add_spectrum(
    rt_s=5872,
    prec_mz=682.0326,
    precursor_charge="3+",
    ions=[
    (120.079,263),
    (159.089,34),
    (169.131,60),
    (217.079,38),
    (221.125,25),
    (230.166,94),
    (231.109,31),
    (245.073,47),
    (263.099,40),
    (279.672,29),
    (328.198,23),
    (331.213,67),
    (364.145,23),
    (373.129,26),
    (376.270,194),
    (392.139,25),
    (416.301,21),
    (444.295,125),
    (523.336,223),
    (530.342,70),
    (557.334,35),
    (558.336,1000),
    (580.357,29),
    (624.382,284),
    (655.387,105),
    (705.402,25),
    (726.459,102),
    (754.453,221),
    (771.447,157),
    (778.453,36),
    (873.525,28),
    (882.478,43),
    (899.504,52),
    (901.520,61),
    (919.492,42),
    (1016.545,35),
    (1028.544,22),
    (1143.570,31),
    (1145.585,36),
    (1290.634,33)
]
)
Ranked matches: {"(tmt)-TLNPVFN(deam)EQFTFK(tmt)": "99%"}
Chemical formula: C91[13C]8H148N18[15N]2O26
Matched intensity: 90%
Backbone bonds with an ion: 12 of 12
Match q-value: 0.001
From protein: Synaptotagmin-1 (Syt1, P46096)
Position in protein: 201-213
Protein's organism: Mus musculus
Order not fixed by the main ion series: none
Interpreted peaks:
120.079,F immonium
217.079,internal N(deam)E-CO
230.166,cleaved tag
245.073,internal N(deam)E
263.099,internal FN(deam)
331.213,b1
373.129,internal N(deam)EQ
376.270,y1
392.139,internal FN(deam)E
416.301,a2
444.295,b2
523.336,y2
530.342,a3
558.336,b3
624.382,y3
655.387,b4
726.459,a5
754.453,b5
771.447,y4
873.525,a6
882.478,y5-NH3
899.504,y5
901.520,b6
1016.545,b7
1028.544,y6
1143.570,y7
1145.585,b8
1290.634,y8

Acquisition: Species: Mus musculus. Recorded for this sample: run type: fraction series; material: striatum; mixed conditions: vehicle + L-dopa and sitagliptin + L-dopa; fraction: fraction 11. Digestion protease: trypsin. Which instrument and fragmentation? Orbitrap Exploris 240 and HCD.